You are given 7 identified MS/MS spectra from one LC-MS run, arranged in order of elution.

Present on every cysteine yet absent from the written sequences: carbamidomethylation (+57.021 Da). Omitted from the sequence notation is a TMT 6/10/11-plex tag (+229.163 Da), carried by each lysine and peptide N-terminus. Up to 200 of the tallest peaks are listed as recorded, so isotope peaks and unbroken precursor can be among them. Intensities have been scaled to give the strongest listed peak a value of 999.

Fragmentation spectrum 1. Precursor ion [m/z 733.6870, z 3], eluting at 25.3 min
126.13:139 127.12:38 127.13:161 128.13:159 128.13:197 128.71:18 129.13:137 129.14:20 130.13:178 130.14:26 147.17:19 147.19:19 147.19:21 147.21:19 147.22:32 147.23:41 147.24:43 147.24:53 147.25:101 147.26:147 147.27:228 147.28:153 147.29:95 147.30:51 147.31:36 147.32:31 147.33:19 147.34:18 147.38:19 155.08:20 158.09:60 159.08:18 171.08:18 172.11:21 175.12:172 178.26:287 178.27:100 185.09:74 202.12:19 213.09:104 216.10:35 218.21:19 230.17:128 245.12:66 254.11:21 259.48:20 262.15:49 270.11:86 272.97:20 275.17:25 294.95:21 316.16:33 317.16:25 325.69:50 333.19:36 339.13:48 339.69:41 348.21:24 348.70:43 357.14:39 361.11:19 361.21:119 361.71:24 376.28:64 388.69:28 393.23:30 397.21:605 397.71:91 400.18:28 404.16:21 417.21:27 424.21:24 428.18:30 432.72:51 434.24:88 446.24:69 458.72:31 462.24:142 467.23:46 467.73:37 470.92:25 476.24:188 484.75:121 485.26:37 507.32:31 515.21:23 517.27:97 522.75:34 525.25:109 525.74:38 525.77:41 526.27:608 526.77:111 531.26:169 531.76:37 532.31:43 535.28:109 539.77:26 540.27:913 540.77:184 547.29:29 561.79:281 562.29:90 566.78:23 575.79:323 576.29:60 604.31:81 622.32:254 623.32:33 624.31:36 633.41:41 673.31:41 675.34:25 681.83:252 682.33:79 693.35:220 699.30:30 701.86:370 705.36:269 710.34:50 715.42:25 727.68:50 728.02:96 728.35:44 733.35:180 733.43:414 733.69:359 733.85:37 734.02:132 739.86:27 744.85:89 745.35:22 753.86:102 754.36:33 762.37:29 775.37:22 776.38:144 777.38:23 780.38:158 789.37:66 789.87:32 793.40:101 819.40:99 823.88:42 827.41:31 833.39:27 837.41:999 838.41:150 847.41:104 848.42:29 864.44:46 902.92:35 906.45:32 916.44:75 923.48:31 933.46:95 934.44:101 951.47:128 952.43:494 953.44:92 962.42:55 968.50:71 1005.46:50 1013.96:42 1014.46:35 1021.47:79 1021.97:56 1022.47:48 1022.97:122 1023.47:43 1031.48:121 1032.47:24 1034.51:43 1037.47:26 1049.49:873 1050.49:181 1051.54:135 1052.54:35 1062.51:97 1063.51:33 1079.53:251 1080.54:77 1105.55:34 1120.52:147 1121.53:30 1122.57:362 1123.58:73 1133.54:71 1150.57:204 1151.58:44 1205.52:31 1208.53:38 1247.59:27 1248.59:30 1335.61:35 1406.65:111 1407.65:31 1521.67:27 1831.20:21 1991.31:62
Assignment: YREDASQAPDGSASTTASR
Conf.: 99%
PTMs: only the fixed ones; Monoisotopic mass: 2198.0403 Da; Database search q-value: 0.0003; Neutral mass: 2198.039 Da
Identified fragments: 126.13 -> reporter, 127.12 -> reporter, 127.13 -> reporter, 128.13 -> reporter, 128.13 -> reporter, 129.13 -> reporter, 129.14 -> reporter, 130.13 -> reporter, 130.14 -> reporter, 158.09 -> y(1)-NH3, 159.08 -> int. AS, 175.12 -> y(1), 185.09 -> int. PD-CO, 213.09 -> int. PD, 216.10 -> int. SQ, 230.17 -> intact tag, 245.12 -> y(2)-NH3, 262.15 -> y(2), 270.11 -> int. PDG, 275.17 -> b(2)++, 316.16 -> y(3)-NH3, 333.19 -> y(3), 339.69 -> b(3)++, 357.14 -> int. PDGS, 388.69 -> b(4)-NH3++, 393.23 -> b(1), 397.21 -> b(4)++, 397.71 -> b(4)++ 13C, 417.21 -> y(4)-NH3, 424.21 -> b(5)-NH3++, 428.18 -> int. PDGSA, 432.72 -> b(5)++, 434.24 -> y(4), 467.23 -> b(6)-H2O++, 467.73 -> b(6)-NH3++, 476.24 -> b(6)++, 515.21 -> int. PDGSAS, 517.27 -> y(5)-H2O, 525.25 -> y(11)++, 525.74 -> y(11)++ 13C, 531.26 -> b(7)-H2O++, 531.76 -> b(7)-H2O++ 13C, 532.31 -> b(2)-NH3, 535.28 -> y(5), 540.27 -> b(7)++, 540.77 -> b(7)++ 13C, 566.78 -> b(8)-H2O++, 575.79 -> b(8)++, 576.29 -> b(8)++ 13C, 622.32 -> y(6), 623.32 -> y(6) 13C, 624.31 -> b(9)++, 673.31 -> b(10)-NH3++, 675.34 -> y(7)-H2O, 681.83 -> b(10)++, 682.33 -> b(10)++ 13C, 693.35 -> y(7), 710.34 -> b(11)++, 727.68 -> precursor-H2O+++, 728.02 -> precursor-NH3+++, 728.35 -> precursor-NH3+++ 13C, 733.69 -> precursor+++, 734.02 -> precursor+++ 13C, 744.85 -> b(12)-H2O++, 745.35 -> b(12)-H2O++ 13C, 753.86 -> b(12)++, 754.36 -> b(12)++ 13C, 762.37 -> y(8)-H2O, 776.38 -> b(4)-NH3, 777.38 -> b(4)-NH3 13C, 780.38 -> y(8), 789.37 -> b(13)++, 789.87 -> b(13)++ 13C, 793.40 -> b(4), 819.40 -> y(9)-H2O, 823.88 -> b(14)-H2O++, 837.41 -> y(9), 838.41 -> y(9) 13C, 847.41 -> b(5)-NH3, 848.42 -> b(5)-NH3 13C, 864.44 -> b(5), 923.48 -> a(6), 933.46 -> b(6)-H2O, 934.44 -> b(6)-NH3, 951.47 -> b(6), 952.43 -> y(10), 953.44 -> y(10) 13C, 1031.48 -> y(11)-H2O, 1049.49 -> y(11), 1050.49 -> y(11) 13C, 1051.54 -> a(7), 1052.54 -> a(7) 13C, 1062.51 -> b(7)-NH3, 1063.51 -> b(7)-NH3 13C, 1079.53 -> b(7), 1080.54 -> b(7) 13C, 1120.52 -> y(12), 1121.53 -> y(12) 13C, 1122.57 -> a(8), 1123.58 -> a(8) 13C, 1133.54 -> b(8)-NH3, 1150.57 -> b(8), 1151.58 -> b(8) 13C, 1248.59 -> y(13), 1335.61 -> y(14), 1406.65 -> y(15), 1407.65 -> y(15) 13C, 1521.67 -> y(16)

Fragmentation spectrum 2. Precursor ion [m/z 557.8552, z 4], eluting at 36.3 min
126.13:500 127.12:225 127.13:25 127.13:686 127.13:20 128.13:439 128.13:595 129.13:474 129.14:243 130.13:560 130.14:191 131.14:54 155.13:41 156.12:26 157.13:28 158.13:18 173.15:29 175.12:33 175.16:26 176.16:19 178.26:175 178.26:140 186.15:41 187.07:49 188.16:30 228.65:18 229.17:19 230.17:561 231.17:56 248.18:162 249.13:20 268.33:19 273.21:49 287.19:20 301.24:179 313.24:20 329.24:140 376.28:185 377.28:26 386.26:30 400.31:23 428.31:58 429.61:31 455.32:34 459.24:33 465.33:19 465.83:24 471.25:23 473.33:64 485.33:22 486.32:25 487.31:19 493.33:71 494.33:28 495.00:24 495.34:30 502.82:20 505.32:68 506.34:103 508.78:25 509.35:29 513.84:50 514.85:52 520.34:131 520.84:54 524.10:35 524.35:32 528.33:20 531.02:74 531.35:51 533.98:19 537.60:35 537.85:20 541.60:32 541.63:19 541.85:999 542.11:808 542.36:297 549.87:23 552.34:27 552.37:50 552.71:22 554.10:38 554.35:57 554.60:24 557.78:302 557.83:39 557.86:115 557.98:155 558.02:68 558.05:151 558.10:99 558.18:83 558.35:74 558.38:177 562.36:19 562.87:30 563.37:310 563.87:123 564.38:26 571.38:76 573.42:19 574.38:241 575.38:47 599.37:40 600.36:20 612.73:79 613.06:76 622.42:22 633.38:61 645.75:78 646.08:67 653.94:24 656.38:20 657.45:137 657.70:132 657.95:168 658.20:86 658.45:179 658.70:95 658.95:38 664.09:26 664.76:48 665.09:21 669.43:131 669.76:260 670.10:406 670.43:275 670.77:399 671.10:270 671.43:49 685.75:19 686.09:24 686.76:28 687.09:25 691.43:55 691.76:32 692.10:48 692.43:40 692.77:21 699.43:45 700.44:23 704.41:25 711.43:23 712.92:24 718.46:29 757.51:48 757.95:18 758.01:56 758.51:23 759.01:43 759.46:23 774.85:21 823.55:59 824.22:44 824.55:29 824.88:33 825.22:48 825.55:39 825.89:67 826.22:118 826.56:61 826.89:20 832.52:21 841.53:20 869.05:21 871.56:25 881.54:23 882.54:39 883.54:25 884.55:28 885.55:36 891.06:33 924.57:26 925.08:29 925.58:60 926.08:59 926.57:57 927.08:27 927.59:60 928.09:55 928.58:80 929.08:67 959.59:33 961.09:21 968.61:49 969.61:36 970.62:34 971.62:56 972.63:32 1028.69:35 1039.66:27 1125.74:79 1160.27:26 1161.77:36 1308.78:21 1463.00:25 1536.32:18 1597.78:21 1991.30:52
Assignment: VVGNM(ox)KPPKPTK
Conf.: 98%
PTMs: oxidation on M5; Monoisotopic mass: 2227.3898 Da; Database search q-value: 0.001; Neutral mass: 2227.392 Da
Identified fragments: 126.13 -> reporter, 127.12 -> reporter, 127.13 -> reporter, 127.13 -> reporter, 127.13 -> reporter, 128.13 -> reporter, 128.13 -> reporter, 129.13 -> reporter, 129.14 -> reporter, 130.13 -> reporter, 130.14 -> reporter, 131.14 -> reporter, 230.17 -> intact tag, 231.17 -> intact tag 13C, 301.24 -> a(1), 329.24 -> b(1), 376.28 -> y(1), 377.28 -> y(1) 13C, 400.31 -> a(2), 428.31 -> b(2), 485.33 -> b(3), 495.00 -> y(7)+++, 495.34 -> y(7)+++ 13C, 514.85 -> y(5)++, 541.85 -> precursor-CH4SO++++, 542.11 -> precursor-CH4SO++++ 13C, 542.36 -> precursor-CH4SO++++ 13C2, 557.86 -> precursor++++, 563.37 -> y(6)++, 563.87 -> y(6)++ 13C, 564.38 -> y(6)++ 13C2, 571.38 -> a(4), 574.38 -> y(3), 575.38 -> y(3) 13C, 599.37 -> b(4), 1028.69 -> y(5), 1039.66 -> b(6)-CH4SO, 1125.74 -> y(6)

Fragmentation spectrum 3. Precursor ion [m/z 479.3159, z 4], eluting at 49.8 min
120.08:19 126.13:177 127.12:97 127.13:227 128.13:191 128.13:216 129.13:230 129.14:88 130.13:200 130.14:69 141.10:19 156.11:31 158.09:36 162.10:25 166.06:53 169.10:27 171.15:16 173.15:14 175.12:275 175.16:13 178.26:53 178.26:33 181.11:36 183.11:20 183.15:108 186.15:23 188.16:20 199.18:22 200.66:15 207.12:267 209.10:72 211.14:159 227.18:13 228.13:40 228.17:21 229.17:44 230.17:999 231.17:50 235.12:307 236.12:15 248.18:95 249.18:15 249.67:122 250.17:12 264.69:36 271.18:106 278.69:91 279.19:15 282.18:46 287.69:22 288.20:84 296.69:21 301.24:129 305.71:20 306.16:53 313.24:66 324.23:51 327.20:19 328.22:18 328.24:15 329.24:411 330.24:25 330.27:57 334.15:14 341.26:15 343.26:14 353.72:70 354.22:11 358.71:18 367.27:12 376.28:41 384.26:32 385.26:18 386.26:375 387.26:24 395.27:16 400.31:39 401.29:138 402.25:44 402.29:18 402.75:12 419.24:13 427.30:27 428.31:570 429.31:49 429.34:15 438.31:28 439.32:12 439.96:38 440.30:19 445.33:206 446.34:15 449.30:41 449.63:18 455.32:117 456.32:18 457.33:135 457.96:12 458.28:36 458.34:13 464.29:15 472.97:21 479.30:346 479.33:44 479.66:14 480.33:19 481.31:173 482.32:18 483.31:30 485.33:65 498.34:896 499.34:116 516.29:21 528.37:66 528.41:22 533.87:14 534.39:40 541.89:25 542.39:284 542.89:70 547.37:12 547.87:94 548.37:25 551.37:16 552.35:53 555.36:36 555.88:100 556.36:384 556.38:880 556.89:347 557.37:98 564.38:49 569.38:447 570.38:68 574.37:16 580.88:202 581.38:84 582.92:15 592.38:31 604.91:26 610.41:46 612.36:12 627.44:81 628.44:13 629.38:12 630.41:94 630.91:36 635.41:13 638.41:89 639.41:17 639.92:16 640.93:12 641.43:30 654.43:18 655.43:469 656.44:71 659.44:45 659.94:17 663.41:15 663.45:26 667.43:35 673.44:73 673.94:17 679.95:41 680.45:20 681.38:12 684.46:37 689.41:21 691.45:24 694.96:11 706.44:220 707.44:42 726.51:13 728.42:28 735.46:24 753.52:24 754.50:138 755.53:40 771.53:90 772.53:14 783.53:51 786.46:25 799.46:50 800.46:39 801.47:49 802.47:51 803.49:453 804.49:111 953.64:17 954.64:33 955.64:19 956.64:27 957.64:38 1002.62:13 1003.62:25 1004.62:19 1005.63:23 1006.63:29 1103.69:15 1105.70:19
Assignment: VVQVVKPHAPLIR
Conf.: 99%
PTMs: only the fixed ones; Monoisotopic mass: 1913.2344 Da; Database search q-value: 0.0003; Neutral mass: 1913.234 Da
Identified fragments: 126.13 -> reporter, 127.12 -> reporter, 127.13 -> reporter, 128.13 -> reporter, 128.13 -> reporter, 129.13 -> reporter, 129.14 -> reporter, 130.13 -> reporter, 130.14 -> reporter, 141.10 -> int. AP-CO, 158.09 -> y(1)-NH3, 169.10 -> int. AP, 175.12 -> y(1), 181.11 -> int. HA-CO, 183.15 -> int. PL-CO, 199.18 -> int. LI-CO, 207.12 -> int. PH-CO, 209.10 -> int. HA, 211.14 -> int. PL, 227.18 -> int. LI, 228.13 -> int. VQ, 230.17 -> intact tag, 231.17 -> intact tag 13C, 235.12 -> int. PH, 236.12 -> int. PH 13C, 249.67 -> y(4)++, 250.17 -> y(4)++ 13C, 271.18 -> y(2)-NH3, 282.18 -> int. APL, 288.20 -> y(2), 301.24 -> a(1), 306.16 -> int. PHA, 324.23 -> int. PLI, 327.20 -> int. VQV, 329.24 -> b(1), 330.24 -> b(1) 13C, 353.72 -> y(6)++, 354.22 -> y(6)++ 13C, 384.26 -> y(3)-NH3, 395.27 -> int. APLI, 400.31 -> a(2), 401.29 -> y(3), 402.25 -> y(7)++, 402.29 -> y(3) 13C, 402.75 -> y(7)++ 13C, 419.24 -> int. HAPL, 428.31 -> b(2), 429.31 -> b(2) 13C, 429.34 -> int. VK-CO, 449.30 -> b(8)+++, 449.63 -> b(8)+++ 13C, 455.32 -> int. KP, 456.32 -> int. KP 13C, 457.33 -> int. VK, 458.34 -> int. VK 13C, 472.97 -> b(9)+++, 480.33 -> y(4)-H2O, 481.31 -> y(4)-NH3, 482.32 -> y(4)-NH3 13C, 498.34 -> y(4), 499.34 -> y(4) 13C, 516.29 -> int. PHAPL, 528.37 -> a(3), 547.87 -> b(6)-NH3++, 548.37 -> b(6)-NH3++ 13C, 552.35 -> y(5)-NH3, 556.36 -> b(3), 556.38 -> b(6)++, 556.89 -> b(6)++ 13C, 557.37 -> b(3) 13C, 569.38 -> y(5), 570.38 -> y(5) 13C, 580.88 -> y(8)++, 581.38 -> y(8)++ 13C, 592.38 -> int. KPH, 604.91 -> b(7)++, 627.44 -> a(4), 628.44 -> a(4) 13C, 629.38 -> int. PHAPLI, 630.41 -> y(9)++, 630.91 -> y(9)++ 13C, 638.41 -> b(4)-NH3, 639.41 -> b(4)-NH3 13C, 655.43 -> b(4), 656.44 -> b(4) 13C, 663.41 -> int. KPHA, 673.44 -> b(8)++, 673.94 -> b(8)++ 13C, 679.95 -> y(10)++, 680.45 -> y(10)++ 13C, 684.46 -> int. QVVK, 689.41 -> y(6)-NH3, 691.45 -> int. VKPH, 706.44 -> y(6), 707.44 -> y(6) 13C, 726.51 -> a(5), 735.46 -> y(11)-NH3++, 754.50 -> b(5), 786.46 -> y(7)-NH3, 803.49 -> y(7), 804.49 -> y(7) 13C

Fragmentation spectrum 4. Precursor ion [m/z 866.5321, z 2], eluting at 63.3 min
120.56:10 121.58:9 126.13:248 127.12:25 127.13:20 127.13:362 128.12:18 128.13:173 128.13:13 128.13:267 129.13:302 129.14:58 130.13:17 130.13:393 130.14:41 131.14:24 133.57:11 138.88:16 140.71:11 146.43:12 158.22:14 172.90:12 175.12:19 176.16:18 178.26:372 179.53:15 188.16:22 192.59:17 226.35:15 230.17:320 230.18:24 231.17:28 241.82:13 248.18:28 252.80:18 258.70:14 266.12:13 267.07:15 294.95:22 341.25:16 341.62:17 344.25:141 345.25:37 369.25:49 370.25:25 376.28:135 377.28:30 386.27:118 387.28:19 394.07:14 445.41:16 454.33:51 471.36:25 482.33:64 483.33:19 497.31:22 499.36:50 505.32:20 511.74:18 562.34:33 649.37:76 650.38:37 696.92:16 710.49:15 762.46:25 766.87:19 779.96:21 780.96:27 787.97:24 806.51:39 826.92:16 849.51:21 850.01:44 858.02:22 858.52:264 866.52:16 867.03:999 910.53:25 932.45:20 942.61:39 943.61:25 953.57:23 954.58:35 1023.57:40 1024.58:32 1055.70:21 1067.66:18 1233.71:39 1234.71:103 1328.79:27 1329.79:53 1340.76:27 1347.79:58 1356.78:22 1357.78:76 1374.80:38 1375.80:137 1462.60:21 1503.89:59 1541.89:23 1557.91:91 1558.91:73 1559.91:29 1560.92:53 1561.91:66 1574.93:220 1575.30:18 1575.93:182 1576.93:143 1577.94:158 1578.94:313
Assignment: RLPLNFLSGEK
Conf.: 99%
PTMs: only the fixed ones; Monoisotopic mass: 1731.0449 Da; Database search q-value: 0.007; Neutral mass: 1731.050 Da
Identified fragments: 126.13 -> reporter, 127.12 -> reporter, 127.13 -> reporter, 127.13 -> reporter, 128.12 -> reporter, 128.13 -> reporter, 128.13 -> reporter, 128.13 -> reporter, 129.13 -> reporter, 129.14 -> reporter, 130.13 -> reporter, 130.13 -> reporter, 130.14 -> reporter, 131.14 -> reporter, 230.17 -> intact tag, 231.17 -> intact tag 13C, 376.28 -> y(1), 377.28 -> y(1) 13C, 386.27 -> b(1), 387.28 -> b(1) 13C, 471.36 -> a(2), 482.33 -> b(2)-NH3, 483.33 -> b(2)-NH3 13C, 499.36 -> b(2), 505.32 -> y(2), 562.34 -> y(3), 649.37 -> y(4), 650.38 -> y(4) 13C, 762.46 -> y(5), 806.51 -> b(5)-NH3, 858.02 -> precursor-NH3++, 953.57 -> b(6)-NH3, 1023.57 -> y(7), 1024.58 -> y(7) 13C, 1233.71 -> y(9), 1328.79 -> y(10)-H2O, 1356.78 -> b(10)

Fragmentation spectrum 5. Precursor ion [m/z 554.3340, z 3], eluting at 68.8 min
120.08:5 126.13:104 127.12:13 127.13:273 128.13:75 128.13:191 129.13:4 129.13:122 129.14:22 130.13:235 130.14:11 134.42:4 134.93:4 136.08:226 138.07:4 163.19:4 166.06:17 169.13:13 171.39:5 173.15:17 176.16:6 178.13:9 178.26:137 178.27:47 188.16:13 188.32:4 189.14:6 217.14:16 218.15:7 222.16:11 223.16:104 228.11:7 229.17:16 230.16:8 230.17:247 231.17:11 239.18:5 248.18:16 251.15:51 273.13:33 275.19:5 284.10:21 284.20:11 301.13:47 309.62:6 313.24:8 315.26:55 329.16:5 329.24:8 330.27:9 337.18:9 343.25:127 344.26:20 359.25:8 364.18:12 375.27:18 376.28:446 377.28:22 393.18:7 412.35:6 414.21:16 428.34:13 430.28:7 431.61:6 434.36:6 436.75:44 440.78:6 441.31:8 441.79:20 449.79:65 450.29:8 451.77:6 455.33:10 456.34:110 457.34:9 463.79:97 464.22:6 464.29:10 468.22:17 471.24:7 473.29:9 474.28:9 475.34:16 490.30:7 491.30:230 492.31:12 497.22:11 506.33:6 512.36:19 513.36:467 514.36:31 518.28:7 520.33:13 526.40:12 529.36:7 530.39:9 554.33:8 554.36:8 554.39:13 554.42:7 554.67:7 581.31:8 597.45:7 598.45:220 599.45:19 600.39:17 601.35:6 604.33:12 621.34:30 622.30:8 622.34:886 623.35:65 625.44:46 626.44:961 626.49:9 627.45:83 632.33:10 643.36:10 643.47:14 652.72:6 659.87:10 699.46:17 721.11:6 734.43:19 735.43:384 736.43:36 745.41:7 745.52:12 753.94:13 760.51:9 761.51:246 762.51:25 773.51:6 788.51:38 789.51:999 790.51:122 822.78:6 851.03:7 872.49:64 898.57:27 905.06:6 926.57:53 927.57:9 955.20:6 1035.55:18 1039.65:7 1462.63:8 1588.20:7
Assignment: LLGLYHIMDK
Conf.: 99%
PTMs: only the fixed ones; Monoisotopic mass: 1659.9788 Da; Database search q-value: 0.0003; Neutral mass: 1659.980 Da
Identified fragments: 126.13 -> reporter, 127.12 -> reporter, 127.13 -> reporter, 128.13 -> reporter, 128.13 -> reporter, 129.13 -> reporter, 129.13 -> reporter, 129.14 -> reporter, 130.13 -> reporter, 130.14 -> reporter, 136.08 -> Imm-Y, 223.16 -> int. HI-CO, 230.17 -> intact tag, 231.17 -> intact tag 13C, 251.15 -> int. HI, 273.13 -> int. YH-CO, 284.20 -> int. LGL, 301.13 -> int. YH, 315.26 -> a(1), 343.25 -> b(1), 344.26 -> b(1) 13C, 359.25 -> y(1)-NH3, 376.28 -> y(1), 377.28 -> y(1) 13C, 414.21 -> int. LYH, 428.34 -> a(2), 436.75 -> y(5)++, 456.34 -> b(2), 457.34 -> b(2) 13C, 463.79 -> b(6)++, 464.29 -> b(6)++ 13C, 471.24 -> int. GLYH, 473.29 -> y(2)-H2O, 474.28 -> y(2)-NH3, 491.30 -> y(2), 492.31 -> y(2) 13C, 497.22 -> int. HIMD, 513.36 -> b(3), 514.36 -> b(3) 13C, 518.28 -> y(6)++, 520.33 -> b(7)++, 554.33 -> precursor+++, 598.45 -> a(4), 599.45 -> a(4) 13C, 604.33 -> y(3)-H2O, 622.34 -> y(3), 623.35 -> y(3) 13C, 626.44 -> b(4), 627.45 -> b(4) 13C, 643.36 -> b(9)++, 659.87 -> y(9)++, 735.43 -> y(4), 736.43 -> y(4) 13C, 761.51 -> a(5), 762.51 -> a(5) 13C, 789.51 -> b(5), 790.51 -> b(5) 13C, 872.49 -> y(5), 898.57 -> a(6), 926.57 -> b(6), 927.57 -> b(6) 13C, 1035.55 -> y(6), 1039.65 -> b(7)

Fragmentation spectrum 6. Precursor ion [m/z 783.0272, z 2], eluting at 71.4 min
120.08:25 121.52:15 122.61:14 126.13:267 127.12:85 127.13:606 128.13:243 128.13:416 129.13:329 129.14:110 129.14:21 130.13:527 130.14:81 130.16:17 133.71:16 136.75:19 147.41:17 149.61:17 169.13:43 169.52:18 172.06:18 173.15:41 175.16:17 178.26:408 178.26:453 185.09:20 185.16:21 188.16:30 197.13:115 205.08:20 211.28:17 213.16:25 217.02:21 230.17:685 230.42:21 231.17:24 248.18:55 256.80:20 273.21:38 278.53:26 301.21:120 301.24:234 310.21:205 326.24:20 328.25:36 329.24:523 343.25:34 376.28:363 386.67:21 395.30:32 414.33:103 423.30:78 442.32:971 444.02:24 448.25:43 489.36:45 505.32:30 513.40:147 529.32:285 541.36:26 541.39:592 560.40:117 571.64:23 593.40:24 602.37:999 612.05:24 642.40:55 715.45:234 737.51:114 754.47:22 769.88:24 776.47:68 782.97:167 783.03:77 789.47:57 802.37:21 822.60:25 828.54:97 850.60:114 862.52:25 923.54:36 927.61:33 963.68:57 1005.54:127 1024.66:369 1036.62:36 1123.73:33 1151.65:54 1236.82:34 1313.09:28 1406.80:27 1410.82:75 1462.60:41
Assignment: VLVPVLLPEK
Conf.: 99%
PTMs: only the fixed ones; Monoisotopic mass: 1564.0369 Da; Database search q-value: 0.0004; Neutral mass: 1564.040 Da
Identified fragments: 126.13 -> reporter, 127.12 -> reporter, 127.13 -> reporter, 128.13 -> reporter, 128.13 -> reporter, 129.13 -> reporter, 129.14 -> reporter, 129.14 -> reporter, 130.13 -> reporter, 130.14 -> reporter, 169.13 -> int. VP-CO, 185.16 -> int. LV-CO, 197.13 -> int. VP, 213.16 -> int. LV, 230.17 -> intact tag, 231.17 -> intact tag 13C, 301.24 -> a(1), 310.21 -> int. LVP, 326.24 -> int. VLL, 329.24 -> b(1), 376.28 -> y(1), 414.33 -> a(2), 423.30 -> int. PVLL, 442.32 -> b(2), 505.32 -> y(2), 513.40 -> a(3), 541.39 -> b(3), 602.37 -> y(3), 715.45 -> y(4), 737.51 -> b(5), 783.03 -> precursor++, 822.60 -> a(6), 828.54 -> y(5), 850.60 -> b(6), 927.61 -> y(6), 963.68 -> b(7), 1024.66 -> y(7), 1123.73 -> y(8), 1236.82 -> y(9)

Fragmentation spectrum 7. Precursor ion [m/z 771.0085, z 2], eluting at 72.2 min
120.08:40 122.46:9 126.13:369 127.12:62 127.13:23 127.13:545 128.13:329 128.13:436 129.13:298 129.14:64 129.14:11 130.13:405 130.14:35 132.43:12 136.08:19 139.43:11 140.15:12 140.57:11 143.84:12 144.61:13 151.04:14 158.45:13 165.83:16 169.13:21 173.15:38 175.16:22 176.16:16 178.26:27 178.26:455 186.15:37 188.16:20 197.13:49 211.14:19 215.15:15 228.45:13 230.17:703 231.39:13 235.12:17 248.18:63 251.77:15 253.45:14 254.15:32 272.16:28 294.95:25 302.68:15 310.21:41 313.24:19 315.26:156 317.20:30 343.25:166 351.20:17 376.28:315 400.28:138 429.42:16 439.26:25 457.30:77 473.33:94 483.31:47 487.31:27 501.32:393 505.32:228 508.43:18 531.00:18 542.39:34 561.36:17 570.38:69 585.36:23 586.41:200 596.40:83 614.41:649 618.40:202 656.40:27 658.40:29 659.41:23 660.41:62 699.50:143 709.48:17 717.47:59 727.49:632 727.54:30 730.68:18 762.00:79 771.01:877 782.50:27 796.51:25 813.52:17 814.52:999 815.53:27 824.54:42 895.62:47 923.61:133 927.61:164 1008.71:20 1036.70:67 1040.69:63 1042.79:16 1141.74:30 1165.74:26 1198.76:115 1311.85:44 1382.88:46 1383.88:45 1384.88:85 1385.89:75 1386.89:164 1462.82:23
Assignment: LGTLLPVIEK
Conf.: 99%
PTMs: only the fixed ones; Monoisotopic mass: 1540.0006 Da; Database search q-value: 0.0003; Neutral mass: 1540.002 Da
Identified fragments: 126.13 -> reporter, 127.12 -> reporter, 127.13 -> reporter, 127.13 -> reporter, 128.13 -> reporter, 128.13 -> reporter, 129.13 -> reporter, 129.14 -> reporter, 129.14 -> reporter, 130.13 -> reporter, 130.14 -> reporter, 169.13 -> int. PV-CO, 197.13 -> int. PV, 211.14 -> int. LP, 230.17 -> intact tag, 254.15 -> int. GTL-H2O, 272.16 -> int. GTL, 310.21 -> int. LPV, 315.26 -> a(1), 343.25 -> b(1), 376.28 -> y(1), 400.28 -> b(2), 439.26 -> int. PVIE, 473.33 -> a(3), 483.31 -> b(3)-H2O, 487.31 -> y(2)-H2O, 501.32 -> b(3), 505.32 -> y(2), 586.41 -> a(4), 596.40 -> b(4)-H2O, 614.41 -> b(4), 618.40 -> y(3), 699.50 -> a(5), 709.48 -> b(5)-H2O, 717.47 -> y(4), 727.49 -> b(5), 762.00 -> precursor-H2O++, 771.01 -> precursor++, 796.51 -> y(5)-H2O, 814.52 -> y(5), 815.53 -> y(5) 13C, 824.54 -> b(6), 895.62 -> a(7), 923.61 -> b(7), 927.61 -> y(6), 1008.71 -> a(8), 1036.70 -> b(8), 1040.69 -> y(7), 1141.74 -> y(8), 1165.74 -> b(9), 1198.76 -> y(9)

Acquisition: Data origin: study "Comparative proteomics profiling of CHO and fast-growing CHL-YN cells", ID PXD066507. Biological source: Cricetulus griseus. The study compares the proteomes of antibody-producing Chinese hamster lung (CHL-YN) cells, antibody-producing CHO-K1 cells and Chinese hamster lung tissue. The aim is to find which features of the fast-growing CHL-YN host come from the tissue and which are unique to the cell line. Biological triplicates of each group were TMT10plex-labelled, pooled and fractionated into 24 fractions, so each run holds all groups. Experimental condition: tmt channels: CHO-K1-IgG cells, CHL-YN-IgG cells, lung tissue (triplicates); fraction: 23. The sample was digested using trypsin. The mass spectrometer used was Orbitrap Fusion Lumos, with HCD as the fragmentation method.